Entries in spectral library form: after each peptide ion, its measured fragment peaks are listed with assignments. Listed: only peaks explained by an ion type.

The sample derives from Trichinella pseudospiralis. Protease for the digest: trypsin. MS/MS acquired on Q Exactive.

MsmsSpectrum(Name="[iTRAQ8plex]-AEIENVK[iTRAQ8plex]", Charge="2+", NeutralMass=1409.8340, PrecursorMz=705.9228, MZ=[305.210,376.244,451.313,505.286,550.381,618.373,664.425,747.411,861.455,960.513], RelativeIntensity=[458,837,1000,675,101,311,165,395,381,295], annotation=["whole tag","b1+","y1+","b2+","y2+","b3+","y3+","b4+","b5+","b6+"])
Probability correct: 85%
Next best: [iTRAQ8plex]-AELENVK[iTRAQ8plex] (prob. 10%)

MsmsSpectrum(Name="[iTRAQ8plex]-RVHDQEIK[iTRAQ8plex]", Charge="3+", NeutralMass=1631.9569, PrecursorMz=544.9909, MZ=[101.071,110.071,112.087,305.210,349.221,398.221,406.734,451.312,462.249,470.765,526.773,535.284,539.312,564.399,812.456], RelativeIntensity=[151,1000,87,314,189,153,891,755,131,343,78,546,199,82,256], annotation=["immonium Q","immonium H","immonium R-NH3","whole tag","b3++","b4-NH3++","b4++","y1+","b5-NH3++","b5++","b6-NH3++","b6++","precursor-NH3+++","y2+","b4+"])
Probability correct: 98%